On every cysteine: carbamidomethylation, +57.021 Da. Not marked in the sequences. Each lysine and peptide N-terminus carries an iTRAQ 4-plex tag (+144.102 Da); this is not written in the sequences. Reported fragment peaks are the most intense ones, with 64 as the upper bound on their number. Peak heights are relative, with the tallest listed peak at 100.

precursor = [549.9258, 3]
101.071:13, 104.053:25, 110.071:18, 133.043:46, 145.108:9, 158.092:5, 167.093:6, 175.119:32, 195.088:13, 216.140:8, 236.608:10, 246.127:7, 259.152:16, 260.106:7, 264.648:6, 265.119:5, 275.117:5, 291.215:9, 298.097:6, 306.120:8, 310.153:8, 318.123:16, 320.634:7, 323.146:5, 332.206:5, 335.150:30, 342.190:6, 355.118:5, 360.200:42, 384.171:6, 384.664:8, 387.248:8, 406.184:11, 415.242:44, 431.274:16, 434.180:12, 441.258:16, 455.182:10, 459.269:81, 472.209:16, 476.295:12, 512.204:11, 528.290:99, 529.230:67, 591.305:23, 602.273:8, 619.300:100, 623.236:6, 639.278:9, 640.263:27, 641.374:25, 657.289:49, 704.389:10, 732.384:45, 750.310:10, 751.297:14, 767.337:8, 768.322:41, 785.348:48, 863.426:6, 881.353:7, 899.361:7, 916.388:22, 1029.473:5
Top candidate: NTVCLMQQGHCR
Probability: 99%
PTMs: only the fixed ones; Calculated mass: 1646.7561 Da; Mass error: -0.3 ppm; Intensity explained: 74%; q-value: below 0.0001; Observed mass: 1646.756 Da; Residues whose order the peaks leave open: none
Fragment matches:
y1: 175.119
y2: 335.150
y3: 472.209
y3^2+: 236.608
y4: 529.230
y4^2+: 265.119
y5: 657.289
y6: 785.348
y7: 916.388
y8: 1029.473
b1: 259.152
b2: 360.200
b3: 459.269
b4: 619.300
b5: 732.384
b6: 863.426
y1-NH3: 158.092
y2-NH3: 318.123
y3-NH3: 455.182
y4-NH3: 512.204
y5-NH3: 640.263
y5-NH3^2+: 320.634
y6-NH3: 768.322
y6-NH3^2+: 384.664
y7-NH3: 899.361
b2-H2O: 342.190
b3-H2O: 441.258
b4-NH3: 602.273
a2: 332.206
a3: 431.274
a4: 591.305
a5: 704.389
internal GH-CO: 167.093
internal GH: 195.088
internal VC: 260.106
internal HC: 298.097
internal QGH: 323.146
internal GHC: 355.118
imm Q: 101.071
imm M: 104.053
imm H: 110.071
imm C(cam): 133.043
intact tag: 145.108

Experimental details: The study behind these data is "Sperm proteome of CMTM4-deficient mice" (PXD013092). Origin (species): Mus musculus. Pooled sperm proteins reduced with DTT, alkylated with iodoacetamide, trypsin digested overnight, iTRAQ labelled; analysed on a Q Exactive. Experimental condition: material: sperm; itraq mix: Cmtm4 knockout and wild type. The peptides come from proteins digested with trypsin. Note that the instrument was Q Exactive.